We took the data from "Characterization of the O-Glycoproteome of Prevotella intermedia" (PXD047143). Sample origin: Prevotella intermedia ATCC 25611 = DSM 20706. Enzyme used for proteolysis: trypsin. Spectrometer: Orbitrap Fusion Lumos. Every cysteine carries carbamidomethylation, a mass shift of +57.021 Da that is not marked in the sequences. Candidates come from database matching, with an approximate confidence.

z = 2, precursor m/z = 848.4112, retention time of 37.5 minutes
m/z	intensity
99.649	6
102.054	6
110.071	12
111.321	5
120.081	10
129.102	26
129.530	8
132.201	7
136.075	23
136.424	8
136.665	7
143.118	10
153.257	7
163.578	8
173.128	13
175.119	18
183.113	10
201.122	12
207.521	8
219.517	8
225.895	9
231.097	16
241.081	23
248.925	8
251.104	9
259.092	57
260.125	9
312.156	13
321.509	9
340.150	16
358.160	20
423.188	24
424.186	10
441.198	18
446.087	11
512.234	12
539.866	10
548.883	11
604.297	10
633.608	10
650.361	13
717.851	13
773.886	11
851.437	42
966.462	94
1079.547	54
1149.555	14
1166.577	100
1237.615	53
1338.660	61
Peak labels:
  102.054 a1
  136.075 Imm-Y
  173.128 internal-VT-CO
  175.119 y1
  183.113 internal-VT-H2O
  201.122 internal-VT
  231.097 a2
  241.081 b2-H2O
  251.104 internal-SY
  259.092 b2
  260.125 internal-TAS
  340.150 b3-H2O
  358.160 b3
  441.198 b4-H2O
  512.234 b5-H2O
  650.361 y5
  851.437 y7
  966.462 y8
  1079.547 y9
  1149.555 y10-NH3
  1166.577 y10
  1237.615 y11
  1338.660 y12
Possible peptides:
* EEVTASIDNSYNVVR (prob. 99%)
Theoretical neutral mass: 1694.8111 Da
Precursor mass error: -1.9 ppm
Share of listed intensity explained: 71%
Bonds covered: 9 of 14
Order not shown by the fragments: N9-S10, Y11-V14